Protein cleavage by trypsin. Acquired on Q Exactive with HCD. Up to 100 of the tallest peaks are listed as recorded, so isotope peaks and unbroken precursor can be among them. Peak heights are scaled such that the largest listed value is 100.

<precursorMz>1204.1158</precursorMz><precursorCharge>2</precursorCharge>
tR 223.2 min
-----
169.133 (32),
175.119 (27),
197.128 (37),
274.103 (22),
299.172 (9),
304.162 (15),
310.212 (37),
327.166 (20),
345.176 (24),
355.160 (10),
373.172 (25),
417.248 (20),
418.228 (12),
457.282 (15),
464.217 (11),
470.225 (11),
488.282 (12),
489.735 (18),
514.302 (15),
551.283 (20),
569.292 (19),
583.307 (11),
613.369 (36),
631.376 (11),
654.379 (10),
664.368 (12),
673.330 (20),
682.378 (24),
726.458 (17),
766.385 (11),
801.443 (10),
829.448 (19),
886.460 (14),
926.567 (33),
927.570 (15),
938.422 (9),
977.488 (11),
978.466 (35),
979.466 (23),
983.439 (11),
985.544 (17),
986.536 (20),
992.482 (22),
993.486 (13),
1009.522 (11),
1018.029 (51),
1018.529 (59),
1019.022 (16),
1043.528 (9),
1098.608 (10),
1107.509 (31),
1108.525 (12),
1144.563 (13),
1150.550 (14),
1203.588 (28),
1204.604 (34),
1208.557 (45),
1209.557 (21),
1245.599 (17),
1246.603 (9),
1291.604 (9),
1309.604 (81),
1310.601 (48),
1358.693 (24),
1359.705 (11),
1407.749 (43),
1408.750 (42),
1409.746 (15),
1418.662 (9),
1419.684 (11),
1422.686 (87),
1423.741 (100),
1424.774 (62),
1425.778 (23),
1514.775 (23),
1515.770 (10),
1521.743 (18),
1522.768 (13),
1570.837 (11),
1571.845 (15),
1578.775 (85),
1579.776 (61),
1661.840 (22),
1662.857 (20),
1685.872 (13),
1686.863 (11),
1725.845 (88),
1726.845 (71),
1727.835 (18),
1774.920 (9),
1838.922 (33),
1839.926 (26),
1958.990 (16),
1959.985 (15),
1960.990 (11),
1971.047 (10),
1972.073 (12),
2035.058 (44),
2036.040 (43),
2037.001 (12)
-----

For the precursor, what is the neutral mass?
2406.217 Da, obtained as 2 × (m/z − 1.00728).

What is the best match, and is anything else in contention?
ESGVPVIFGVLTTDTM(ox)QQALER
Chance of being right: 99%
Next best: none found

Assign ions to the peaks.
m/z 169.133: int(VP-CO)
m/z 175.119: y1
m/z 197.128: int(VP)
m/z 274.103: b3
m/z 304.162: y2
m/z 310.212: int(PVI)
m/z 345.176: a4
m/z 355.160: b4-H2O
m/z 373.172: b4
m/z 417.248: y3
m/z 457.282: int(PVIF)
m/z 470.225: b5
m/z 488.282: y4
m/z 514.302: int(PVIFG)
m/z 551.283: b6-H2O
m/z 569.292: b6
m/z 613.369: int(PVIFGV)
m/z 654.379: a7
m/z 664.368: b7-H2O
m/z 682.378: b7
m/z 829.448: b8
m/z 886.460: b9
m/z 992.482: y8
m/z 993.486: y8 isotope
m/z 1009.522: y18-NH3++
m/z 1018.029: y18++
m/z 1018.529: y18++ isotope
m/z 1019.022: y18++ 2nd isotope
m/z 1098.608: b11
m/z 1107.509: y9
m/z 1144.563: y10-CH4SO
m/z 1208.557: y10
m/z 1209.557: y10 isotope
m/z 1245.599: y11-CH4SO
m/z 1246.603: y11-CH4SO isotope
m/z 1291.604: y11-H2O
m/z 1309.604: y11
m/z 1310.601: y11 isotope
m/z 1358.693: y12-CH4SO
m/z 1359.705: y12-CH4SO isotope
m/z 1422.686: y12
m/z 1514.775: y14-CH4SO
m/z 1515.770: y14-CH4SO isotope
m/z 1521.743: y13
m/z 1578.775: y14
m/z 1579.776: y14 isotope
m/z 1661.840: y15-CH4SO
m/z 1662.857: y15-CH4SO isotope
m/z 1725.845: y15
m/z 1726.845: y15 isotope
m/z 1727.835: y15 2nd isotope
m/z 1838.922: y16
m/z 1839.926: y16 isotope
m/z 1971.047: y18-CH4SO
m/z 2035.058: y18

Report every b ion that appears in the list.
b3, b4, b5, b6, b7, b8, b9 and b11.

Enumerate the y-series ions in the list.
y1, y2, y3, y4, y8, y9, y10, y11, y12, y13, y14, y15, y16 and y18.

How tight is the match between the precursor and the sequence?
Expected m/z 1204.1123; deviation +2.9 ppm.

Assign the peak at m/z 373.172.
The ion observed at m/z 373.172 is b4. It represents the first 4 residues (ESGV), charge 1+.